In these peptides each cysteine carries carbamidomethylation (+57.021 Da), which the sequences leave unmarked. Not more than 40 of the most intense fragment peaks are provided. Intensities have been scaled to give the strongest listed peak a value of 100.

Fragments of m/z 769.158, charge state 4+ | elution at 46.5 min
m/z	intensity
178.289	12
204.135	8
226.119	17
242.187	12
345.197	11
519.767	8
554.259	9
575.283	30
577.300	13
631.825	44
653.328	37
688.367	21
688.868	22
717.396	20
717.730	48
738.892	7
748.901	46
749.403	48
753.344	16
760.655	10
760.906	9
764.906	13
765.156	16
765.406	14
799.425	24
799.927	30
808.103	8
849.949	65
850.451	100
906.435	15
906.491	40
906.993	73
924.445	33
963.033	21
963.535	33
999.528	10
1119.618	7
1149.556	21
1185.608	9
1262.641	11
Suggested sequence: SSELHVPSSPQLITTPTLWHLATPFEGK
Assignment confidence: highly likely, 90%
Chemical formula: C141H217N35O42; Share of listed intensity explained: 91%; Bond coverage: 12 of 27; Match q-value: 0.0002
Peaks accounted for: y(2) (204.135), internal PQ (226.119), b(5) (554.259), b(11)^2 (575.283), y(5) (577.300), b(12)^2 (631.825), b(6) (653.328), b(13)^2 (688.367), b(13)^2 iso1 (688.868), y(19)^3 (717.396), y(19)^3 iso1 (717.730), b(14)^2 (738.892), y(13)^2 (748.901), y(13)^2 iso1 (749.403), parent-NH3^4 (764.906), parent-NH3^4 iso1 (765.156), parent-NH3^4 iso2 (765.406), y(14)^2 (799.425), y(14)^2 iso1 (799.927), y(15)^2 (849.949), y(15)^2 iso1 (850.451), b(9)-H2O (906.435), y(16)^2 (906.491), y(16)^2 iso1 (906.993), b(9) (924.445), y(17)^2 (963.033), y(17)^2 iso1 (963.535), y(9) (999.528), b(11) (1149.556), y(10) (1185.608), b(12) (1262.641)

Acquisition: Taxonomy: Escherichia coli. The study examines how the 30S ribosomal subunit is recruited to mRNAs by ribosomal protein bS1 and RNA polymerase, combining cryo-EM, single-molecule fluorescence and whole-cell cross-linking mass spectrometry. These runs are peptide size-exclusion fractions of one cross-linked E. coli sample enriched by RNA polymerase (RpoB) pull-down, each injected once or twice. Experimental condition: fraction: peptide SEC fraction 6. Proteins were digested with trypsin. Peptides were fragmented with HCD and the spectra were recorded on Orbitrap Fusion Lumos.